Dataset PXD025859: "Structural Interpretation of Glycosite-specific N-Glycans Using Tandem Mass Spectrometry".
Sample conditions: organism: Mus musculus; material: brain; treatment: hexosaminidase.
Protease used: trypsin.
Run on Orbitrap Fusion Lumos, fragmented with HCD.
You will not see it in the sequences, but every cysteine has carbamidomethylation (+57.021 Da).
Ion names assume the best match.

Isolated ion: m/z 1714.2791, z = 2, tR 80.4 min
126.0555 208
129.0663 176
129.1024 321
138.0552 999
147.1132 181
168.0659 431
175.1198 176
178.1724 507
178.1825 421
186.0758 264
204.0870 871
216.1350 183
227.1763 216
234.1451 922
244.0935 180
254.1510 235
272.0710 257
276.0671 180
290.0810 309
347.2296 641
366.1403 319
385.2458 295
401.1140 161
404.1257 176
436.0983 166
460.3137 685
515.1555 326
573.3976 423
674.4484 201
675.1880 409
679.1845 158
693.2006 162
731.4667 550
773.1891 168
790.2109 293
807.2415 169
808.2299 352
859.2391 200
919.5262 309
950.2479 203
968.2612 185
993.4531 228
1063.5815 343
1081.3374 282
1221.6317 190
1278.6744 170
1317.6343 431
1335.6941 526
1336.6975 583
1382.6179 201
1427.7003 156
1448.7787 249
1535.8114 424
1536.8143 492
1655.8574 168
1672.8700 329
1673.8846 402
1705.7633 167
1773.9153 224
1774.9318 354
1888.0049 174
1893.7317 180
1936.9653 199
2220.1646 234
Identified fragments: 234.1451: y2, 460.3137: y4, 347.2296: y3, 1336.6975: y15 M+1, 731.4667: y7, 1335.6941: y15, 1536.8143: y17 M+1, 1535.8114: y17, 573.3976: y5, 675.1880: b5-H2O, 1673.8846: y18 M+1, 1774.9318: y19 M+1, 808.2299: b6, 1063.5815: y11, 1672.8700: y18, 515.1555: b4-H2O, 129.1024: y1-H2O, 919.5262: y9, 290.0810: b2, 385.2458: internal GTLL, 790.2109: b6-H2O, 1081.3374: b8, 272.0710: b2-H2O, 1448.7787: y16, 1773.9153: y19, 227.1763: internal LL, 950.2479: b7-H2O, 674.4484: y6, 968.2612: b7, 216.1350: y2-H2O, 147.1132: y1, 276.0671: internal CD, 244.0935: internal EN, 404.1257: internal CEN, 1278.6744: y14, 1655.8574: y18-NH3, 1705.7633: parent-NH3++, 436.0983: internal CDC, 693.2006: b5, 401.1140: b3-H2O
Match: ECENCDCLQGFQLTHSLGGGTGSGMGTLLISK
Match confidence: 99%
Competing matches: none
Chemical formula: C140H227N41O51S4